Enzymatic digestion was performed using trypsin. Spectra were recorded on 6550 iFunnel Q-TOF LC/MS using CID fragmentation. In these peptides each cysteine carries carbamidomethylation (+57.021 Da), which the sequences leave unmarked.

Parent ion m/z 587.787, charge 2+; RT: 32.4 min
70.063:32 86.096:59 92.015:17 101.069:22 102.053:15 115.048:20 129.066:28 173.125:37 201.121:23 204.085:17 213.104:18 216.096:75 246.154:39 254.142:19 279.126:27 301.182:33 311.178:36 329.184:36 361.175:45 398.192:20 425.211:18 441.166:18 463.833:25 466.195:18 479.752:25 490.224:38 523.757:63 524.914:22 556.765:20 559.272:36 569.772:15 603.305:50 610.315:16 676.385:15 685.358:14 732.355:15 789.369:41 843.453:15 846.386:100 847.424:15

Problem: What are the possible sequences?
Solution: GASLGGEIEDAR (0.99)

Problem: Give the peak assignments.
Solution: 846.386 (y(8)) | 216.096 (b(3)) | 523.757 (y(10)(2+)) | 86.096 (imm L/I) | 603.305 (y(5)) | 361.175 (y(3)) | 789.369 (y(7)) | 246.154 (y(2)) | 490.224 (y(4)) | 329.184 (b(4)) | 559.272 (y(11)(2+)) | 129.066 (b(2)) | 201.121 (int. SL) | 101.069 (a(2)) | 115.048 (int. GG) | 425.211 (b(6)-H2O) | 732.355 (y(6)) | 685.358 (b(8))

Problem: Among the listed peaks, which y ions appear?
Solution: y2, y3, y4, y5, y6, y7, y8, y10 and y11.

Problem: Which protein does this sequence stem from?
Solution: Glutathione reductase (L484_010076, W9REK3, Morus notabilis), residues 84 to 95 (other genes whose proteins hold it: 1).

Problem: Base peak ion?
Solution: m/z 846.386: y(8), the last 8 residues (GGEIEDAR), charge 1+.